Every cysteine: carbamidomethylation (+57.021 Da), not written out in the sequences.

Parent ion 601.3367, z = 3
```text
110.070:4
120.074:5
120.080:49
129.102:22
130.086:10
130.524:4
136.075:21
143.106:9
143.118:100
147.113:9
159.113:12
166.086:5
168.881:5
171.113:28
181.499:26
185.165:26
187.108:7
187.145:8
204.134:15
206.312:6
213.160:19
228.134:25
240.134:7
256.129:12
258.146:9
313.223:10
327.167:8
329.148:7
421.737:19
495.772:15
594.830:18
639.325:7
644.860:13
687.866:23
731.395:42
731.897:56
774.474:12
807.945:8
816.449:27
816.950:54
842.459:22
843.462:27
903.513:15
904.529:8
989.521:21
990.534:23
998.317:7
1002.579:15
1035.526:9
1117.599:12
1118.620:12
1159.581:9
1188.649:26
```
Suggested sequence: GLGLSSVADVEKELTVGK (50%); GLGISSVADVEKELTVGK (50%)
Mass alone cannot separate the I and L versions.
Observed mass: 1800.988 Da
Identified fragments under the best match: {"y1": 147.113, "y2": 204.134, "y7": 774.474, "y8": 903.513, "y9": 1002.579, "y10": 1117.599, "y11": 1188.649, "y11++": 594.830, "y13++": 687.866, "y14++": 731.395, "y16++": 816.449, "b2": 171.113, "b3": 228.134, "y1-H2O": 129.102, "y1-NH3": 130.086, "y2-NH3": 187.108, "y16-NH3++": 807.945, "a2": 143.118, "int. EK-H2O": 240.134, "int. EK": 258.146, "y14++ isotope": 731.897}

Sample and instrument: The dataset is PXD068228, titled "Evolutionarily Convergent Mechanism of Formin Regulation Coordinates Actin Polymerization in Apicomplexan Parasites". Source species: Toxoplasma gondii ME49. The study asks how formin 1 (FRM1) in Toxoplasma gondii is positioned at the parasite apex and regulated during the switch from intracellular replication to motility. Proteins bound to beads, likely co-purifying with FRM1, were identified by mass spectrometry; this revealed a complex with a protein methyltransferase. Recorded for this sample: strain: ME49; extract: in-gel tryptic digest. The proteins underwent trypsin digestion. Recorded on Orbitrap Eclipse.